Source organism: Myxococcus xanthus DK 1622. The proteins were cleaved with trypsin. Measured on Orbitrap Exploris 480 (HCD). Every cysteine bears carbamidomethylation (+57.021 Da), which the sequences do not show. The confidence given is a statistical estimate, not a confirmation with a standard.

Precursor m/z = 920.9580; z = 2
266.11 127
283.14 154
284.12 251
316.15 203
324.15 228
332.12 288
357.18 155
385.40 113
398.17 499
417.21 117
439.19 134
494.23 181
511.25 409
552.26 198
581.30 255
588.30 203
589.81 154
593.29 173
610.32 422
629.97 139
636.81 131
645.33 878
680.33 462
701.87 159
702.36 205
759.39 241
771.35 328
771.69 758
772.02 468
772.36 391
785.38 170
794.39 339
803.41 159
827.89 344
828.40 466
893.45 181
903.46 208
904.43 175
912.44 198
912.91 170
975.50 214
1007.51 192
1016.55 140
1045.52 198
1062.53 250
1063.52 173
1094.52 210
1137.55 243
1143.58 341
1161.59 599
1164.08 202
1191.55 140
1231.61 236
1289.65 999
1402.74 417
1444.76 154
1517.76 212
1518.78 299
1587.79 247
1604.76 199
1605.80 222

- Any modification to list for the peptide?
  No, none.

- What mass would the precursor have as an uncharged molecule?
  With 1.00728 as the proton mass, (m/z − 1.00728) × 2 = 1839.901 Da.

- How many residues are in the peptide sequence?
  A total of 17 residues.

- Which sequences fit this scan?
  NPADLVIDHSVQIDSFA
Conf.: 0.99
Not ruled out: n/a

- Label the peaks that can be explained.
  [(324.15, "y(3)"), (439.19, "y(4)"), (552.26, "y(5)"), (680.33, "y(6)"), (1231.61, "y(11)"), (283.14, "b(3)"), (398.17, "b(4)"), (511.25, "b(5)"), (610.32, "b(6)"), (975.50, "b(9)"), (1062.53, "b(10)"), (1161.59, "b(11)"), (581.30, "b(11)^2"), (1289.65, "b(12)"), (645.33, "b(12)^2"), (1402.74, "b(13)"), (701.87, "b(13)^2"), (1517.76, "b(14)"), (759.39, "b(14)^2"), (1604.76, "b(15)"), (266.11, "b(3)-17"), (494.23, "b(5)-17"), (593.29, "b(6)-17"), (1143.58, "b(11)-18"), (636.81, "b(12)-17^2"), (1587.79, "b(15)-17"), (794.39, "b(15)-17^2"), (912.44, "parent-17^2"), (284.12, "internal PAD"), (316.15, "internal IDS"), (357.18, "internal QID")]

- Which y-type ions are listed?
  y3, y4, y5, y6 and y11.

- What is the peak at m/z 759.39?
  m/z 759.39: b(14)^2, the first 14 residues (NPADLVIDHSVQID), charge 2+.

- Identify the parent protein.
  Aconitate hydratase (acnA, Q1DCK3), residues 119 to 135.

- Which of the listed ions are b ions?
  b3, b4, b5, b6, b9, b10, b11, b12, b13, b14 and b15.